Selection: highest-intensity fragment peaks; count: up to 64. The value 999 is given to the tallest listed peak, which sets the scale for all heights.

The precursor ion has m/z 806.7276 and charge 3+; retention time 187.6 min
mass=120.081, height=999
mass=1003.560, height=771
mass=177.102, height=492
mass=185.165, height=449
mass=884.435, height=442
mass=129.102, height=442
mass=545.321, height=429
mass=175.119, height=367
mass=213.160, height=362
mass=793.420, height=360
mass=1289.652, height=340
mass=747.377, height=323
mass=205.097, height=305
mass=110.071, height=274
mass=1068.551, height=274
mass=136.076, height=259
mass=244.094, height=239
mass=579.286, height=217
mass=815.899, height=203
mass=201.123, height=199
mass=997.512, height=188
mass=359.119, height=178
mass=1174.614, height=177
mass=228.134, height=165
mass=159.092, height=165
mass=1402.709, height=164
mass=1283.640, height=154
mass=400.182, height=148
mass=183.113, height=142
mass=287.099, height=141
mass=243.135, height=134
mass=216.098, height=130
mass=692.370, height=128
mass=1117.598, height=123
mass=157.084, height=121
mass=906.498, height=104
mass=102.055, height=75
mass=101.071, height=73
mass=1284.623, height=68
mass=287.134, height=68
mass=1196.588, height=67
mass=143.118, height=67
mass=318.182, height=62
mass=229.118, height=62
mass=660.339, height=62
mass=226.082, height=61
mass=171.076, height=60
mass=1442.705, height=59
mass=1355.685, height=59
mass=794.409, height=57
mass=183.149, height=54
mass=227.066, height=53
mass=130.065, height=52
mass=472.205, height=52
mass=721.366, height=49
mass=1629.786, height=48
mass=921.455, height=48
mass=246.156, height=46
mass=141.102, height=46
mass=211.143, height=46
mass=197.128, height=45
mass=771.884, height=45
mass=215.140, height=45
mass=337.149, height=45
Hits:
- [+43.0058]-FINEDLSTTASQALHSDWLAR [0.90]
PTMs: carbamylation on the N-terminus
Molecular formula: C105H160N30O36
Intensity explained: 36%
From protein: N(4)-(beta-N-acetylglucosaminyl)-L-asparaginase (AGA, P20933)
Protein's organism: Homo sapiens
Measured neutral mass: 2417.161 Da
Peak annotations: 101.071 Imm-Q, 102.055 Imm-E, 110.071 Imm-H, 120.081 Imm-F, 159.092 Imm-W, 175.119 y1, 246.156 y2, 287.134 int(ASQ), 359.119 int(NED), 472.205 int(INED), 545.321 y4, 660.339 y5, 747.377 y6, 884.435 y7, 997.512 y8, 1068.551 y9, 1283.640 y11

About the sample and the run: The sample was taken from Homo sapiens. Sample details: material: peripheral blood mononuclear cells; treatment: untreated control; extract: cytoplasmic proteins; method: LC-MS/MS, Q Exactive. Fragmentation type: HCD.